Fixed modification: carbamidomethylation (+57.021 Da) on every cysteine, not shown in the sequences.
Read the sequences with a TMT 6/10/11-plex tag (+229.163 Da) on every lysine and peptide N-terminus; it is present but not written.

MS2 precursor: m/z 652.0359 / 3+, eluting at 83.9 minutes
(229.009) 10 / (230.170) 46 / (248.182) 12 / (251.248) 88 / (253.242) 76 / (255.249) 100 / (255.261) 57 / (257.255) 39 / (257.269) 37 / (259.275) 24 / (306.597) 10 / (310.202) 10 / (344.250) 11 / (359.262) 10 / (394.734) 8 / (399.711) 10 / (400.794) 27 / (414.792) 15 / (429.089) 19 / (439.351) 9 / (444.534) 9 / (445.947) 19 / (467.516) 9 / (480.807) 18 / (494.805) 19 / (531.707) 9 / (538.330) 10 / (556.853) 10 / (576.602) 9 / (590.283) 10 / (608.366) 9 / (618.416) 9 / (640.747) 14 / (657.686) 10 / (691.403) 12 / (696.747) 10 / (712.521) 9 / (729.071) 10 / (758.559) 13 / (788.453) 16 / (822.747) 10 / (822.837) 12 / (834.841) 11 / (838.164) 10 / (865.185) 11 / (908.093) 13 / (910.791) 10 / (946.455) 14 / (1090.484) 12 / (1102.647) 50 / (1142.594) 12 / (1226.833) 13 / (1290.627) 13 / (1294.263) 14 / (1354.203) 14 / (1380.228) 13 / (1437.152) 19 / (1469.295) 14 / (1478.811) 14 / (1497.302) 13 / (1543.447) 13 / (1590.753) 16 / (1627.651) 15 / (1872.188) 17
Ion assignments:
608.366,y3
414.792,b3(2+)
494.805,b4(2+)
1102.647,b5
691.403,y4-CH4SO
788.453,y5-CH4SO
230.170,cleaved tag
Proposed sequence: KQICNPM(ox)TMK (good, 85%)
Elemental formula: C75[13C]12H151N18[15N]3O22S3
Calculated monoisotopic mass: 1953.0818 Da
Bond coverage: 4 of 9
Protein match: Alanine--glyoxylate aminotransferase 2, mitochondrial (A0A3Q2D6X2)
Location: 75-84
Protein's organism: Cyprinodon variegatus
Order not fixed by the main ion series: K1-I3, P6-M7, T8-K10

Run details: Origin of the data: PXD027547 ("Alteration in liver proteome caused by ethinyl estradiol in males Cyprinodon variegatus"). Taxonomy: Cyprinodon variegatus. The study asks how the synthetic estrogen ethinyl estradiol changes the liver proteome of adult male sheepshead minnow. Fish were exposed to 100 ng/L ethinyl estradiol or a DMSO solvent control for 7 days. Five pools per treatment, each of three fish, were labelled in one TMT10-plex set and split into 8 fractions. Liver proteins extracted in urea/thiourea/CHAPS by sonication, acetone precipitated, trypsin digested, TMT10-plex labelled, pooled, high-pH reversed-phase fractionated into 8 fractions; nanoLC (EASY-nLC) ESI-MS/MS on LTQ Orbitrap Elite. The sample: run type: fraction series; material: liver; sex: male; TMT mix: 5 ethinyl estradiol 100 ng/L pools and 5 solvent control (DMSO) pools; time: 7 days exposure. Protease: trypsin. Data were collected on LTQ Orbitrap Elite.